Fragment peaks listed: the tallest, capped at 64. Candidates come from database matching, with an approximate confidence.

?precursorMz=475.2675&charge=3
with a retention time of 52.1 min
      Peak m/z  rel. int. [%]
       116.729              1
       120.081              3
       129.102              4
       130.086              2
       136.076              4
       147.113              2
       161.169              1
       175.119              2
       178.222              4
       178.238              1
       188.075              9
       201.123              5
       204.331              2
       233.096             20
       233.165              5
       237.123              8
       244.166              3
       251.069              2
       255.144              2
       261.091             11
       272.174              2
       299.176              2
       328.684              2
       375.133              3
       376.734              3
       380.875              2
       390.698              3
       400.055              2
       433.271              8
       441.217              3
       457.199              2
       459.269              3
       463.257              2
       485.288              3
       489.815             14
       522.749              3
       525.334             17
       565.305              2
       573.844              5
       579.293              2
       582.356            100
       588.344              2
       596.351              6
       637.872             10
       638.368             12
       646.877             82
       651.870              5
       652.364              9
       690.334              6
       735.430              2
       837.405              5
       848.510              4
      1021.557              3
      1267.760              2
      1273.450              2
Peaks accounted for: 175.119: y1, 272.174: y2, 596.351: y5, 376.734: y6++, 433.271: y7++, 489.815: y8++, 525.334: y9++, 582.356: y10++, 646.877: y11++, 261.091: b2, 375.133: b3, 463.257: b8++, 255.144: y2-NH3, 735.430: y6-NH3, 848.510: y7-NH3, 573.844: y10-NH3++, 637.872: y11-H2O++, 638.368: y11-NH3++, 1021.557: b9-NH3, 233.096: a2
Plausible peptides: {"MENALIRPINPR": 0.99}
Formula: C61H106N20O17S | Observed mass: 1422.781 Da | Stretches of unproven order: I9-N10

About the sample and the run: Digestion: trypsin. Instrument: Orbitrap Fusion Lumos (fragmentation by HCD).